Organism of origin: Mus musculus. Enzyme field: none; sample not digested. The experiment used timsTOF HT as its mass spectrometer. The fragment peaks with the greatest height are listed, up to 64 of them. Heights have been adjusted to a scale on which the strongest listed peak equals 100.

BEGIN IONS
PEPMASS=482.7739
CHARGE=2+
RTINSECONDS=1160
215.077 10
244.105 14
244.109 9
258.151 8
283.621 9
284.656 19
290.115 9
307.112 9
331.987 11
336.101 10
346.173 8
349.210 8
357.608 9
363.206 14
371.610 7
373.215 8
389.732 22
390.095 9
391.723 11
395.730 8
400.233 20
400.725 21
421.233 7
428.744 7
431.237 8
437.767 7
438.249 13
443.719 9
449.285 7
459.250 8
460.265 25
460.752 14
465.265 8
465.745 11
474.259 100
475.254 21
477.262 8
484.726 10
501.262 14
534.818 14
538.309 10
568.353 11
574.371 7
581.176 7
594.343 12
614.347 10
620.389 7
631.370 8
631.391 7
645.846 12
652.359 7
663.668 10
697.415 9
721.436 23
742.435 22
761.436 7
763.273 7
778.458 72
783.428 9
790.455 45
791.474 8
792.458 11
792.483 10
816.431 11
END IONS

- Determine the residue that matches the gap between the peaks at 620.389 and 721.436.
  Taking the difference yields 101.047, in agreement with threonine (T), residue mass 101.048.

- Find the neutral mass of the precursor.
  The calculation (m/z − 1.00728) × 2 returns 963.533 Da.

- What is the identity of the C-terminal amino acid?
  The residue is phenylalanine (F).

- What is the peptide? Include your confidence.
  WGTRIKGF
ID confidence: secure, 99%

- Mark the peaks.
  620.389 y5, 721.436 y6 +T, 778.458 y7 +G, 389.732 y7^2, 244.109 b2 +WG, 501.262 b4 +TR, 614.347 b5 +I, 742.435 b6 +K, 400.233 b7^2 +G, 761.436 y7-NH3, 363.206 b6-NH3^2, 391.723 b7-NH3^2, 474.259 precursor-NH3^2

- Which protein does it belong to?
  Vesicle transport protein SFT2B (Sft2d2, Q8VD57), residues 30 to 37.

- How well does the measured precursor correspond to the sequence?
  m/z calculated: 482.7718. Resulting error: +4.4 ppm.

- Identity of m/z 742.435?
  That peak, m/z 742.435, is b6: the first 6 residues (WGTRIK), charge 1+.

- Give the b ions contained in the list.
  b2, b4, b5, b6 and b7.